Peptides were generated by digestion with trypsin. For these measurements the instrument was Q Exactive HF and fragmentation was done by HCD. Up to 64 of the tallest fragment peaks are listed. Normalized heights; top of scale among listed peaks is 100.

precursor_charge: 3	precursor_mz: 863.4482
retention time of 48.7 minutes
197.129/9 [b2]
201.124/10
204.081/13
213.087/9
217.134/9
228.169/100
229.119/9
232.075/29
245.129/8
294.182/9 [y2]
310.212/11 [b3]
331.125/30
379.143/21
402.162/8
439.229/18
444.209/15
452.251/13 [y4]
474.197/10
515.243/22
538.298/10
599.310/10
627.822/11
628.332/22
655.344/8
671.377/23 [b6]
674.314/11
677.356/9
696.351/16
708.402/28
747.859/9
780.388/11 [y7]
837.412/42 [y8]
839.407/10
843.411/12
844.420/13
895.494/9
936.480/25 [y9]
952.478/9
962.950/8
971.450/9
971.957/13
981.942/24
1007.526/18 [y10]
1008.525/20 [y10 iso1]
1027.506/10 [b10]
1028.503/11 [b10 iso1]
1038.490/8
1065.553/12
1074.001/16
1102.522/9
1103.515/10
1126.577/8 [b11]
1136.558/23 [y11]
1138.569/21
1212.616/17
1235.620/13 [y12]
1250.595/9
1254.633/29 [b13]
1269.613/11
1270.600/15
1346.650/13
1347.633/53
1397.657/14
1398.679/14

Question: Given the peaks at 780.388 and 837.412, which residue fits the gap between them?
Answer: With a residue mass of 57.021, glycine (G) matches the gap of 57.024.

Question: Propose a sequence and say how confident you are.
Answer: PVLPYTPGSDVAGVVEAVGDNVSAFK
Confidence: confident, 99%

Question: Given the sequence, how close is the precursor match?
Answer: With a calculated m/z of 863.4463, the error comes to +2.2 ppm.

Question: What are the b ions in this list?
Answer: b2, b3, b6, b10, b11 and b13.

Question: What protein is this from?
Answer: Quinone oxidoreductase (CRYZ, F6WB51), residues 63 to 88.

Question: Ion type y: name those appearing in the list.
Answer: y2, y4, y7, y8, y9, y10, y11 and y12.